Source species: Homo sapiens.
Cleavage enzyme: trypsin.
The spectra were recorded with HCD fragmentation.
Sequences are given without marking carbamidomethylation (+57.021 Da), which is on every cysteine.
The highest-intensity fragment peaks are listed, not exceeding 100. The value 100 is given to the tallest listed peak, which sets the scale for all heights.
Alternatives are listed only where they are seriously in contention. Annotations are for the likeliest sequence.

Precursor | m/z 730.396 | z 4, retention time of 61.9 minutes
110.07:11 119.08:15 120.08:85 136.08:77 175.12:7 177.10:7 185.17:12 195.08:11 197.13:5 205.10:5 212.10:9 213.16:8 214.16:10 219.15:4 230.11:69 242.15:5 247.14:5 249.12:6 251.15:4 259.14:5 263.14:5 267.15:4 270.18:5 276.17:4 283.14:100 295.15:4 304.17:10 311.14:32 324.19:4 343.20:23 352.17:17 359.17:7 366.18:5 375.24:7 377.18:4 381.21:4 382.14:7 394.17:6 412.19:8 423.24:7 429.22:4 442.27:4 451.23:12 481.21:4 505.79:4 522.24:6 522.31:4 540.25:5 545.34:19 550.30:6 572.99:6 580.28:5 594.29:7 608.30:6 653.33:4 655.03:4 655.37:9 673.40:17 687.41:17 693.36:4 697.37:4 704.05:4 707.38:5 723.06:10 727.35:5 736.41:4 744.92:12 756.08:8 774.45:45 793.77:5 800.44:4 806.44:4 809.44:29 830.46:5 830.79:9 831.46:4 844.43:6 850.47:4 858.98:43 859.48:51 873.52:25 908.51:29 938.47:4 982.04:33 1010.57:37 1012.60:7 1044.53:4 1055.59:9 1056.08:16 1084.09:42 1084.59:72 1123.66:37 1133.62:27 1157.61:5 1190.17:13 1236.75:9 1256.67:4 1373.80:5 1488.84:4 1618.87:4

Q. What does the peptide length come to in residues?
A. Residues: 25.

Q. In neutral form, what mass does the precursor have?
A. With 1.00728 as the proton mass, (m/z − 1.00728) × 4 = 2917.555 Da.

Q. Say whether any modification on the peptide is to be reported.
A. Modifications to report: none.

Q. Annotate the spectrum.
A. 283.14 -> a2 | 120.08 -> imm. F | 136.08 -> imm. Y | 1084.59 -> y19^2 13C | 230.11 -> int TQ | 859.48 -> y15^2 13C | 774.45 -> y7 | 858.98 -> y15^2 | 1084.09 -> y19^2 | 1010.57 -> y9 | 1123.66 -> y10 | 982.04 -> y17^2 | 311.14 -> b2 | 908.51 -> y16^2 | 809.44 -> y14^2 | 1133.62 -> y20^2 | 873.52 -> y8 | 343.20 -> int TQI | 545.34 -> y5 | 687.41 -> y12^2 | 673.40 -> y6 | 352.17 -> int GFF | 1190.17 -> y21^2 | 451.23 -> int VGFF | 185.17 -> int IV-CO | 744.92 -> y13^2 | 110.07 -> imm. H | 723.06 -> y19^3 | 304.17 -> int VGF | 214.16 -> int QI-CO | 1236.75 -> y11 | 212.10 -> int TQ-H2O | 655.37 -> y17^3 13C | 412.19 -> b3 | 213.16 -> int IV | 756.08 -> y20^3 | 359.17 -> int FTQ-H2O | 175.12 -> y1 | 382.14 -> int EDH | 375.24 -> y3 | 177.10 -> int GF-CO | 249.12 -> int FT | 572.99 -> y15^3 | 522.24 -> b4-H2O | 540.25 -> b4 | 247.14 -> int FV | 1373.80 -> y12 | 270.18 -> int IVG | 259.14 -> y2-NH3 | 366.18 -> int DHI | 205.10 -> int GF | 242.15 -> int QI | 793.77 -> y21^3 | 442.27 -> int TQIV | 481.21 -> int VEDH | 219.15 -> int FV-CO | 800.44 -> y14-H2O^2 | 267.15 -> int FF-CO | 655.03 -> y17^3 | 276.17 -> y2 | 653.33 -> b5 | 505.79 -> y9^2 | 251.15 -> int HI | 1488.84 -> y13 | 736.41 -> y13-NH3^2 | 295.15 -> int FF | 938.47 -> b8-H2O | 377.18 -> int FTQ | 704.05 -> y18^3

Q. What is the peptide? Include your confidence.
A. YFTQIVGFFVVEDHILHVTQGLVTR
ID confidence: 99%
Not ruled out: none

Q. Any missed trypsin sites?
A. None present.